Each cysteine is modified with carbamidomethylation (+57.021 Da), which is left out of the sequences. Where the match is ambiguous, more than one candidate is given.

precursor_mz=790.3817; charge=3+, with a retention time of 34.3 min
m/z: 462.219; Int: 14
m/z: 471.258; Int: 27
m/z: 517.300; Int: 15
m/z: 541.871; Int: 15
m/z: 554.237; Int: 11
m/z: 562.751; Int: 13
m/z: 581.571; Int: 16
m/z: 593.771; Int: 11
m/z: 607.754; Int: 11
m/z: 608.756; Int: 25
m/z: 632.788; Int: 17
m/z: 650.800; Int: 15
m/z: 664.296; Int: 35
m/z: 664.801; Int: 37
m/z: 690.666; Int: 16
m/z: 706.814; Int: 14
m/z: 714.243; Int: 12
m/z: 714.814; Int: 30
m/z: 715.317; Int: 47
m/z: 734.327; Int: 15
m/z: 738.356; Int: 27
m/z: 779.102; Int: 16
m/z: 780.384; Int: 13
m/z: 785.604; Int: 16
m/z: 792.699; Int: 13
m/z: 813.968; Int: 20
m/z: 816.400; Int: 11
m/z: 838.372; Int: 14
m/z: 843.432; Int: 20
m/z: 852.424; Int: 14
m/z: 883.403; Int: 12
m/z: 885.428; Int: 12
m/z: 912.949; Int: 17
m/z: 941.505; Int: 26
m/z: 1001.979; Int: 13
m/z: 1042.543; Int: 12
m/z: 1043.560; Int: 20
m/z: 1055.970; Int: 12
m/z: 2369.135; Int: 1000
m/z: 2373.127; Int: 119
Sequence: SDRELHGQCMITPQAQQEIK, 0.90
PTMs: only the fixed ones
Formula: C97H161N31O34S2
Monoisotopic mass: 2368.1264 Da
Explained intensity: 72%
Backbone bonds with an ion: 6 of 19
Source protein: Aconitase (SAMN05444388_11335, A0A1M5U7Q9)
Protein positions: 199-218
Species: Flavobacterium johnsoniae
Precursor neutral mass: 2368.123 Da
Ion assignments: 517.30: y4+, 941.51: y8+, 471.26: y8++, 1042.54: y9+, 816.40: y14++, 738.36: b6+, 462.22: b8++, 607.75: b10++, 664.30: b11++, 714.81: b12++, 2369.14: parent+, 664.80: b11++ isotope, 715.32: b12++ isotope

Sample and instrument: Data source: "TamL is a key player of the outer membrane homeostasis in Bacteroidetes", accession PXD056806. Species: Flavobacterium johnsoniae. Conditions of this sample: medium: CYE medium. The enzyme used for digestion was trypsin. Run on timsTOF Pro.